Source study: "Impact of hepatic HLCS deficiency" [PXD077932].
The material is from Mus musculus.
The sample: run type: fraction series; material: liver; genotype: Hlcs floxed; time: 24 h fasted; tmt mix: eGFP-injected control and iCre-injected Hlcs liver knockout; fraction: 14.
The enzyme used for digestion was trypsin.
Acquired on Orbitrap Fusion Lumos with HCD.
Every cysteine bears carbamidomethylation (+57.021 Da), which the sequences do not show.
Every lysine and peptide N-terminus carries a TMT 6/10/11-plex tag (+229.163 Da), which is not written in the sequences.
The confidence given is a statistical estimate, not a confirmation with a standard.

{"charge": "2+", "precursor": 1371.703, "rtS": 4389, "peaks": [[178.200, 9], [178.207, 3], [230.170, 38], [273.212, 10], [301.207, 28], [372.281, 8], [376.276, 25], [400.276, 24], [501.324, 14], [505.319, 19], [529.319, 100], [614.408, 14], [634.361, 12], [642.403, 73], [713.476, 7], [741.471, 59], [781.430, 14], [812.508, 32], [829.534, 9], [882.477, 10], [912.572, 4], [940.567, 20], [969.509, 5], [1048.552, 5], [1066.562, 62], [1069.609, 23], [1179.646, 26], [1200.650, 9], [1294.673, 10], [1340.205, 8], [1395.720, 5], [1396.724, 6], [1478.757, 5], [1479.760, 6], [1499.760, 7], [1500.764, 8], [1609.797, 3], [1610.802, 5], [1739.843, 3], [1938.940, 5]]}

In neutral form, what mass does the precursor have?
2741.391 Da = 2 × (m/z − 1.00728).

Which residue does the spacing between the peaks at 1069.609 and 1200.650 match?
The interval measures 131.041 and matches methionine (M), residue mass 131.040.

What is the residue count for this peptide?
20 residues.

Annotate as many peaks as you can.
- y1 +K, 376.28
- y2 +E, 505.32
- y3 +E, 634.36
- y4 +F, 781.43
- y5 +T, 882.48
- y6 +S, 969.51
- y7 +P, 1066.56
- y8 +L, 1179.65
- y9 +D, 1294.67
- y10 +T, 1395.72
- b1 +A, 301.21
- b2 +V, 400.28
- b3 +E, 529.32
- b4 +I, 642.40
- b5 +V, 741.47
- b6 +A, 812.51
- b7 +Q, 940.57
- b8 +E, 1069.61
- b9 +M, 1200.65
- y7-H2O, 1048.55
- y11-CH4SO, 1478.76
- y12-CH4SO, 1609.80
- b12-CH4SO, 1499.76
- a1, 273.21
- a2, 372.28
- a3, 501.32
- a4, 614.41
- a5, 713.48
- a7, 912.57
- cleaved tag, 230.17
- y10 13C, 1396.72
- y11-CH4SO 13C, 1479.76
- b12-CH4SO 13C, 1500.76
- y12-CH4SO 13C, 1610.80

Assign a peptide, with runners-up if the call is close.
AVEIVAQEMM(+15.99)TDLPSTFEEK
Assignment confidence: 95%
Other possibilities: -

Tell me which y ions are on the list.
y1, y2, y3, y4, y5, y6, y7, y8, y9 and y10.